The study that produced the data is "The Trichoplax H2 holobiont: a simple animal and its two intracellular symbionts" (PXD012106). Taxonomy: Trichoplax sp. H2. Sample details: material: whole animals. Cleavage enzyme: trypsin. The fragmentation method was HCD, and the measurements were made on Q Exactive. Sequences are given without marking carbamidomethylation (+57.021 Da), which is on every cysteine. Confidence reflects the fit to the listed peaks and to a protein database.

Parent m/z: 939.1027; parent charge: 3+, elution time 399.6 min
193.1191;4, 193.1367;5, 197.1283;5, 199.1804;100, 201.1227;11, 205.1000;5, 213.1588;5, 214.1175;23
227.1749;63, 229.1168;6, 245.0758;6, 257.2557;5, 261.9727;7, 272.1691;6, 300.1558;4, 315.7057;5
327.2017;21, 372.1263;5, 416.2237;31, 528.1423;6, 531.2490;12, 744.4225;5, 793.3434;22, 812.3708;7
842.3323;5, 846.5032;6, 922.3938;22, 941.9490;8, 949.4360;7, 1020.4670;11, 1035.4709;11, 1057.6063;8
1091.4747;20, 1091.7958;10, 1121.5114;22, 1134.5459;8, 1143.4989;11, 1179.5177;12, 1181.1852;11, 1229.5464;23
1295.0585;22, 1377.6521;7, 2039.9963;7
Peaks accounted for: 272.1691 y2, 416.2237 y4, 531.2490 y5, 793.3434 y7, 922.3938 y8, 1035.4709 y9, 1134.5459 y10, 1377.6521 y12, 2039.9963 y18, 1020.4670 y18++, 1121.5114 y20++, 1229.5464 y22++, 1295.0585 y23++, 227.1749 b2, 199.1804 a2, 213.1588 VL internal, 245.0758 ED internal
Candidates, best first:
1. LLMTDSDSALEDFDKVLEFDDGSPR (very high)
Precursor error: -1.5 ppm
Backbone bonds with an ion: 12 of 24
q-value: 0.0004
Source protein: Uncharacterized protein (TRIADDRAFT_24576, B3RTK8)